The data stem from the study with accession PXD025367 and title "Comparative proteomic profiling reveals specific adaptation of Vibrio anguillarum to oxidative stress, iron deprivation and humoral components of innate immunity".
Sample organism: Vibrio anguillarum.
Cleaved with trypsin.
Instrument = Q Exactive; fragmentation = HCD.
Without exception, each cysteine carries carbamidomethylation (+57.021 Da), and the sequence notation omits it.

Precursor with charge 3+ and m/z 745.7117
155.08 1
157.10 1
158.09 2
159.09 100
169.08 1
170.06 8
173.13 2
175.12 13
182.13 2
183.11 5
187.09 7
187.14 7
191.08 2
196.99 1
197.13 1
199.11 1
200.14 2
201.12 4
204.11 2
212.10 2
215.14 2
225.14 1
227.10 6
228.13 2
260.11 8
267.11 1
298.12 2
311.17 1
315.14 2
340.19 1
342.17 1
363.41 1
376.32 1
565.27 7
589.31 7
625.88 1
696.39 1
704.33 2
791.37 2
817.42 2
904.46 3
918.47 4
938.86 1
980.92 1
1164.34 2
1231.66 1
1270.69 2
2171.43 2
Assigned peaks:
  159.09 Imm-W
  175.12 y_1
  187.14 internal-TL-CO
  565.27 b_5
  589.31 y_5
  227.10 internal-PE
  183.11 internal-VT-H2O
  201.12 internal-VT
  918.47 y_8
  904.46 b_8
  158.09 y_1-NH3
  200.14 internal-QV-CO
  791.37 b_7
  704.33 y_6
  228.13 internal-QV
  817.42 y_7
  173.13 internal-VT-CO
  215.14 internal-TL
  315.14 internal-WQ
  199.11 internal-PE-CO
  197.13 internal-TL-H2O
  340.19 internal-LPE
  267.11 b_2
Proposed sequence: HEQGLPELWQVTLDGQQTR [very strong, 99%]
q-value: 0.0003
Stretches of unproven order: H1-E2, Q3-L5, P6-E7, W9-V11, G15-T18